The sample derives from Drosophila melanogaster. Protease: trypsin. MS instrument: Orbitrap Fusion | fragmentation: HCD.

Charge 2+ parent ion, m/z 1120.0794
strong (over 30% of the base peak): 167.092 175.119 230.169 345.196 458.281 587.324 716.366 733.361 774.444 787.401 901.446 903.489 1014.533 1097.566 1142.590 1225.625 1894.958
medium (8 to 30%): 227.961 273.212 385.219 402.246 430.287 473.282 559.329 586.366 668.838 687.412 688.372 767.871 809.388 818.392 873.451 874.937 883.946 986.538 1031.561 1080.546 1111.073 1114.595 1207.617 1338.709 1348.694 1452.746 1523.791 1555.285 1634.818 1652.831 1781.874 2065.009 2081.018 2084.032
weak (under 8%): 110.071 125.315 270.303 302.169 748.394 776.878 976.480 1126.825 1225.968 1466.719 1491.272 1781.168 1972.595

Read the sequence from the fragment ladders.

Since the precursor at m/z 1120.0794 has charge 2+, its neutral mass is 2238.144 Da.

The y-ion series, read from the C-terminus, with a start of 19.018 (water plus a proton):
y1 175.119: +156.101 = R
y3 402.246: +227.127 = a gap that could be A + R, or L/I + N, or Q + V
y4 473.282: +71.036 = A
y5 586.366: +113.084 = L/I
y6 687.412: +101.046 = T
y7 774.444: +87.032 = S
y8 903.489: +129.045 = E
y9 1097.566: +194.077 = H(+57.02)
y10 1225.625: +128.059 = Q
y11 1338.709: +113.084 = L/I
y12 1452.746: +114.037 = N
y13 1523.791: +71.045 = A
y14 1652.831: +129.040 = E
y15 1781.874: +129.043 = E
y16 1894.958: +113.084 = L/I
Intact peptide (MH+) less the final y ion: 344.19 = D with the terminal +229.16

b-ion ladder, read starting at the N-terminus, from a single proton (1.007):
b1 345.196: +344.189 = D with the terminal +229.16
b2 458.281: +113.085 = L/I
b3 587.324: +129.043 = E
b4 716.366: +129.042 = E
b5 787.401: +71.035 = A
b6 901.446: +114.045 = N
b7 1014.533: +113.087 = L/I
b8 1142.590: +128.057 = Q

Reading, N- to C-terminus: [TMT6plex]-DLEEANLQH[Carbamidomethyl]ESTLA(227.127 Da)R (unresolved stretches are given as masses). Any L could be I.

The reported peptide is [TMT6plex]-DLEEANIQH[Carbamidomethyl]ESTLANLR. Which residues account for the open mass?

Gap 227.127 -> NL (227.127)
The peptide's calculated mass is 2238.144 Da.

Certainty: 0.90
Assigned peaks:
y1 175.119
y3 402.246
y4 473.282
y5 586.366
y6 687.412
y7 774.444
y8 903.489
y9 1097.566
y10 1225.625
y11 1338.709
y12 1452.746
y13 1523.791
y14 1652.831
y15 1781.874
y16 1894.958
b1 345.196
b2 458.281
b3 587.324
b4 716.366
b5 787.401
b6 901.446
b7 1014.533
b8 1142.590
b9^2 668.838
b10^2 733.361
b11^2 776.878
b13^2 883.946
b15^2 976.480
y3-NH3 385.219
y9-NH3 1080.546
y10-H2O 1207.617
y14-H2O 1634.818
b11-H2O^2 767.871
b12-H2O^2 818.392
b13-H2O^2 874.937
a2 430.287
a3 559.329
a4 688.372
a6 873.451
a7 986.538
a8 1114.595
precursor-H2O^2 1111.073
internal-STL 302.169
Imm-H 110.071
cleaved tag 230.169